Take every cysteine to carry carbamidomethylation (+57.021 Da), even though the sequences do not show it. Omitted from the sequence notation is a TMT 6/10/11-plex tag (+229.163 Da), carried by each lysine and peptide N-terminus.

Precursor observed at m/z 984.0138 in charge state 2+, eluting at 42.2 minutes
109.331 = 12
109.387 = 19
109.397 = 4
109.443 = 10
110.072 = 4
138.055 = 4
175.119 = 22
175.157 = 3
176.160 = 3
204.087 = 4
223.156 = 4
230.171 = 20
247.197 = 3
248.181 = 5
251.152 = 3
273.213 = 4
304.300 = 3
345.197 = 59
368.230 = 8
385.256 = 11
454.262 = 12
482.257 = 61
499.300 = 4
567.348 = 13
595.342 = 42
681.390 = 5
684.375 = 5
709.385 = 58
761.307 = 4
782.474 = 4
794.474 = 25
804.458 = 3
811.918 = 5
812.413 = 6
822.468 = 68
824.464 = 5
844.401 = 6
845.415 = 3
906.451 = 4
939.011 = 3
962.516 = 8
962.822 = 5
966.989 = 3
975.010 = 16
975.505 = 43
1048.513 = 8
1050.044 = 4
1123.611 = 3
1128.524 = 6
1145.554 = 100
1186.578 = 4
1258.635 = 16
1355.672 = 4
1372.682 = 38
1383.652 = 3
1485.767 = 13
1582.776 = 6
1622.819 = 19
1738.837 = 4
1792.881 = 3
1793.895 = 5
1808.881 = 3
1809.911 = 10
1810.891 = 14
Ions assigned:
110.072,H immonium
175.119,y1
223.156,HI-CO internal
230.171,intact tag
251.152,HI internal
345.197,b1
368.230,y3-NH3
385.256,y3
454.262,a2
482.257,b2
499.300,y4
567.348,a3
595.342,b3
681.390,a4
684.375,y6
709.385,b4
794.474,a5
804.458,b5-H2O
811.918,y14²⁺
812.413,y14²⁺ iso1
822.468,b5
975.010,p-H2O²⁺
975.505,p-NH3²⁺
1123.611,b8
1128.524,y10-NH3
1145.554,y10
1258.635,y11
1372.682,y12
1485.767,y13
1582.776,b12
1622.819,y14
Candidate peptides: {"DHINLPGFCGQNPLR": 0.99}
Mods: only the fixed ones; Calculated monoisotopic mass: 1966.0046 Da; Backbone bonds with an ion: 10 of 14; Order taken from the database: P6-F8, G10-Q11, P13-L14

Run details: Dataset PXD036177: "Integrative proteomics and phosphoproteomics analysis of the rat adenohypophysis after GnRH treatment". The material is from Rattus norvegicus. Recorded for this sample: material: adenohypophysis; multiplexed conditions: negative control and GnRH (gonadorelin) treated. Protease: trypsin. Note that the data were acquired on Q Exactive HF with HCD fragmentation.